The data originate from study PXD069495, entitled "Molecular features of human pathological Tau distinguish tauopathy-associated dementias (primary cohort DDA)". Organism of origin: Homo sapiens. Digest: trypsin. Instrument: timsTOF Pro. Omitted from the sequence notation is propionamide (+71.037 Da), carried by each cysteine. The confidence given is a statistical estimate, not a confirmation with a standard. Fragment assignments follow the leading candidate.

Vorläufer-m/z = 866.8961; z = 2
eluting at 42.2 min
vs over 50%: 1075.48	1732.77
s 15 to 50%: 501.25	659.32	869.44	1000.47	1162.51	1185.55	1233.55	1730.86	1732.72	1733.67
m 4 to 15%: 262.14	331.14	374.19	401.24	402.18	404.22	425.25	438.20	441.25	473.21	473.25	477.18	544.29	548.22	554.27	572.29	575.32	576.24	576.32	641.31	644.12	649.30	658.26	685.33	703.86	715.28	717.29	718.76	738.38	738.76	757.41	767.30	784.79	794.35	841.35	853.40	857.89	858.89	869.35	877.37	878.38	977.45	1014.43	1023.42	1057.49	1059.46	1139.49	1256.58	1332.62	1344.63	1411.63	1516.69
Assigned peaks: y11+ (1185.55), y9+ (1000.47), y10+ (1057.49), y8+ (853.40), b8-H2O+ (715.28), prec-H2O++ (857.89), b5+ (477.18), y6+ (575.32), y12+ (1256.58), b7-H2O+ (658.26), y7+ (738.38), b6+ (548.22), y15-NH3++ (794.35)
Proposed peptide: GASCSAQGFDYGLGNSK, 90%
Monoisotopic mass: 1731.7522 Da
Precursor error: +14.6 ppm
Cleavages seen: 7 of 16
From protein: E3 ubiquitin-protein ligase MYCBP2 (MYCBP2, O75592)
Residues: 2697-2713
Order not shown by the fragments: G1-S5, G12-K17